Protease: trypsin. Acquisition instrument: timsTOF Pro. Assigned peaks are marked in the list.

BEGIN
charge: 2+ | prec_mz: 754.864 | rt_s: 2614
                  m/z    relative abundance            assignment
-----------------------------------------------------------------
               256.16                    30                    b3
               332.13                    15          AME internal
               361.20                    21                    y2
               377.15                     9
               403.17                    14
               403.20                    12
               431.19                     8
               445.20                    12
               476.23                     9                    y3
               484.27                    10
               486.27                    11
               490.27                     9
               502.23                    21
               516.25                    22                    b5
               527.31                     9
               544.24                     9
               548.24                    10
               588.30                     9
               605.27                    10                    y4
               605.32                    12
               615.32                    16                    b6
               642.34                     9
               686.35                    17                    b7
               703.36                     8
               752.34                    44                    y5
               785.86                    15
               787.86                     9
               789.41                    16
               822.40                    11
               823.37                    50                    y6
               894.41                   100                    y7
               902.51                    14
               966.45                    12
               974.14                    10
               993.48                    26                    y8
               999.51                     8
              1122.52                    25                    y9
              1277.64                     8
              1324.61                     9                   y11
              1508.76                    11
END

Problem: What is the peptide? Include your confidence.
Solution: ALAMEVAAFEDWR
Match confidence: 0.99

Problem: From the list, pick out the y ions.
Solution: y2, y3, y4, y5, y6, y7, y8, y9 and y11.

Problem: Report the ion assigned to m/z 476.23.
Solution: The identity of the m/z 476.23 peak is y3: the last 3 residues (DWR), charge 1+.

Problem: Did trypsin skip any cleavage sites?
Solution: No missed cleavages.

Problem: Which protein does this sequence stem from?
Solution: DNA mismatch repair protein MutS (mutS, Q9AC54), residues 554 to 566.